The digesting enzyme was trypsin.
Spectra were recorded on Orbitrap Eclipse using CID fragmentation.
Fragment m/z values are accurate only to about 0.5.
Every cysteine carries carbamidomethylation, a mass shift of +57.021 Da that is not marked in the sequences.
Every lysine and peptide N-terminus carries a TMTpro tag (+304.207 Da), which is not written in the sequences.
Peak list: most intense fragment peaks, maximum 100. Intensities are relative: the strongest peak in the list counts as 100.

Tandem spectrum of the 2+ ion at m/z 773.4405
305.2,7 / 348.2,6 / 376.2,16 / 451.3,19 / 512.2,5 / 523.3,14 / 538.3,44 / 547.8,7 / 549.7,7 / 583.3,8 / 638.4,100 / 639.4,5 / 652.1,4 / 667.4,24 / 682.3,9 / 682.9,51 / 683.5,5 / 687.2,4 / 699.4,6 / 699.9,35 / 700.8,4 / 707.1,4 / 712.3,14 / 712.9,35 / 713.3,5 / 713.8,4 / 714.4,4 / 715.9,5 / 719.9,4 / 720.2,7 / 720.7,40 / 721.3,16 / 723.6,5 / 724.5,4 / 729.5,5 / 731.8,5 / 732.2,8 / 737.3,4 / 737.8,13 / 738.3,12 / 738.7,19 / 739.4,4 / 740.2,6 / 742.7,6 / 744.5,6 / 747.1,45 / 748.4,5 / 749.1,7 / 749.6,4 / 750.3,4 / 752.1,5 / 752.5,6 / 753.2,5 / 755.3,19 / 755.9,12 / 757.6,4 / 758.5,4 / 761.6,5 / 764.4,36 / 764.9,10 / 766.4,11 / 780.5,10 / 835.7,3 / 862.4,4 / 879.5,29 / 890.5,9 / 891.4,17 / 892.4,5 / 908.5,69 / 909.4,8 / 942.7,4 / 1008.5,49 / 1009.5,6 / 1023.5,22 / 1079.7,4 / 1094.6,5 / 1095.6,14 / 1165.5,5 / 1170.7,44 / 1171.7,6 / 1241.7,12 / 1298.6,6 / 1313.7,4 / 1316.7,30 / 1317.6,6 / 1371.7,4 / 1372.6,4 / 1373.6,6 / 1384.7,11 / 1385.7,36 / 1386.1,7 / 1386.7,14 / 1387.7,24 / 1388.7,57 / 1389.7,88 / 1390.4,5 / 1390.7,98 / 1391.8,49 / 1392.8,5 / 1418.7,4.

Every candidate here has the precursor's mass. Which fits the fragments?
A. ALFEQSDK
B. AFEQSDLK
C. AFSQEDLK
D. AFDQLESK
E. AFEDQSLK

Choice D, AFDQLESK. Per candidate, the matched b and y ions number 4 for A, 10 for B, 8 for C, 15 for D and 8 for E.

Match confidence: high
Annotated peaks: a1+ 348.2 | b1+ 376.2 | y1+ 451.3 | b2+ 523.3 | y2+ 538.3 | b3+ 638.4 | b3+ isotope 639.4 | y3+ 667.4 | b4-H2O+ 748.4 | parent-H2O++ 764.4 | b4+ 766.4 | y4+ 780.5 | b5-NH3+ 862.4 | b5+ 879.5 | y5-H2O+ 890.5 | y5-NH3+ 891.4 | y5-NH3+ isotope 892.4 | y5+ 908.5 | y5+ isotope 909.4 | b6+ 1008.5 | b6+ isotope 1009.5 | y6+ 1023.5 | b7+ 1095.6 | y7+ 1170.7 | y7+ isotope 1171.7